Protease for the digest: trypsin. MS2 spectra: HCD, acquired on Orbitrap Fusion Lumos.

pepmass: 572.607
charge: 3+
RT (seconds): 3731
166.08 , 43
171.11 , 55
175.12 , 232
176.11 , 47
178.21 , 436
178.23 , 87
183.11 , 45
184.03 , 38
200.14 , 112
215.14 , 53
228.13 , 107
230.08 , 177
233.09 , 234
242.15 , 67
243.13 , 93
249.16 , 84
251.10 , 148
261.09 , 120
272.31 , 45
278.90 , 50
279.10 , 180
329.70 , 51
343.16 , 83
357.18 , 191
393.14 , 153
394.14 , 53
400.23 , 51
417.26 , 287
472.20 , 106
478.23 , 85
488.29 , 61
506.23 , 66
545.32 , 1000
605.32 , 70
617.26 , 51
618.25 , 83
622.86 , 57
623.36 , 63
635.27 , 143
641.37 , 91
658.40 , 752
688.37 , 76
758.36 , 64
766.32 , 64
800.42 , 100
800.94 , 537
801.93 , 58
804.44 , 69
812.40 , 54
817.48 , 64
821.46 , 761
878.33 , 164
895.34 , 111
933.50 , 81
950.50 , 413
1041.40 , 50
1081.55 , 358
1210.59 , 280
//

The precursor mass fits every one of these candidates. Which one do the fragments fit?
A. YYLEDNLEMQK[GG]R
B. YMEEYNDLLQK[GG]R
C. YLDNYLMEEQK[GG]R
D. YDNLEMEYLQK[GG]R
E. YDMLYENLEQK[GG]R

D, which is YDNLEMEYLQK[GG]R.

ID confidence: 99%
Fragment annotation:
ion	m/z
y1	175.12
y2	417.26
y3	545.32
y4	658.40
y4 2+	329.70
y5	821.46
y6	950.50
y7	1081.55
y8	1210.59
b2	279.10
b3	393.14
b4	506.23
b5	635.27
y2-NH3	400.23
y4-NH3	641.37
y5-NH3	804.44
b2-H2O	261.09
b5-H2O	617.26
b5-NH3	618.25
b7-NH3	878.33
b8-NH3	1041.40
a2	251.10
a4	478.23
int NL-CO	200.14
int LE-CO	215.14
int NL	228.13
int DN	230.08
int LQ	242.15
int LE	243.13
int DNL	343.16
int NLE	357.18
int DNLE	472.20